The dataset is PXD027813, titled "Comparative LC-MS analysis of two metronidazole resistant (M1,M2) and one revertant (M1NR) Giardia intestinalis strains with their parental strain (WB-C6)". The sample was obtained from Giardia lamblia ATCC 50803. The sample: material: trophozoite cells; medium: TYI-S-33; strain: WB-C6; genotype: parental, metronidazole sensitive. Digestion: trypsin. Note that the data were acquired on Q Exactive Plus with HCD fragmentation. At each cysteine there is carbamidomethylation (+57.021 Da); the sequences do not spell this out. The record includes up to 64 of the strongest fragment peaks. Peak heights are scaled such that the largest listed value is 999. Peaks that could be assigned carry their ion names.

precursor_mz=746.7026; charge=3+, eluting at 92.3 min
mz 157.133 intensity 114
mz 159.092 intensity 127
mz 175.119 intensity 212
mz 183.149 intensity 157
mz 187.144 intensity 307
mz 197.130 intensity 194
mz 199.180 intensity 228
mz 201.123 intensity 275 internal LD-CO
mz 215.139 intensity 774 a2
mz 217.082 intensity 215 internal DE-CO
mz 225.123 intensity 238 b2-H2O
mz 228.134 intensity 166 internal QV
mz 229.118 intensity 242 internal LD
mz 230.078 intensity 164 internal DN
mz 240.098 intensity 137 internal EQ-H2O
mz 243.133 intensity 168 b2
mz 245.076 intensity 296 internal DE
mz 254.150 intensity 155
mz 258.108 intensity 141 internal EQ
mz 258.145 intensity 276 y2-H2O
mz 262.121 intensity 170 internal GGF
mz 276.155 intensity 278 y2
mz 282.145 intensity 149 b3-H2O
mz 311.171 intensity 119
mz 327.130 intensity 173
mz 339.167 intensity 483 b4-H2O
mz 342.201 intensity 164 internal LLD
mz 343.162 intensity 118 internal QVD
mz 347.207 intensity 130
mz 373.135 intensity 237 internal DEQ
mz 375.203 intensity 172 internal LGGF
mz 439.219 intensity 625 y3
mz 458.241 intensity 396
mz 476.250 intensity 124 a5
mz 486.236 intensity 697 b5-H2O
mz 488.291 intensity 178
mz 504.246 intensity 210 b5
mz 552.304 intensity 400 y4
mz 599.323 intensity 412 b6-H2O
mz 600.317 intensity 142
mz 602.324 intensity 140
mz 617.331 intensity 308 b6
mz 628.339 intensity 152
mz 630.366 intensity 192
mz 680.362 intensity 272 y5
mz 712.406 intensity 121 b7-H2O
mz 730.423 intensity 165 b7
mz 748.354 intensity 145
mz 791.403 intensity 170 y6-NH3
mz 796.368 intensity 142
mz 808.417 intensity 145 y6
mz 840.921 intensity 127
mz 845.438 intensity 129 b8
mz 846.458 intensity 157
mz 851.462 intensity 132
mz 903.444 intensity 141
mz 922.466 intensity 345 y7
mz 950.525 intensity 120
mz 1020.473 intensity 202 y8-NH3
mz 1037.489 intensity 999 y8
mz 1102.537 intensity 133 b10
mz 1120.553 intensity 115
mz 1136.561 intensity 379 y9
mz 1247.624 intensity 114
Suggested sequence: ELGGFLLDEQVDNQQLYEK (confident)
Mods: none; Error: +0.3 ppm; Share of listed intensity explained: 71%; Cleavages seen: 13 of 18; Precursor neutral mass: 2237.086 Da; Order not fixed by the main ion series: E1-L2, G3-F5, E9-Q10, E18-K19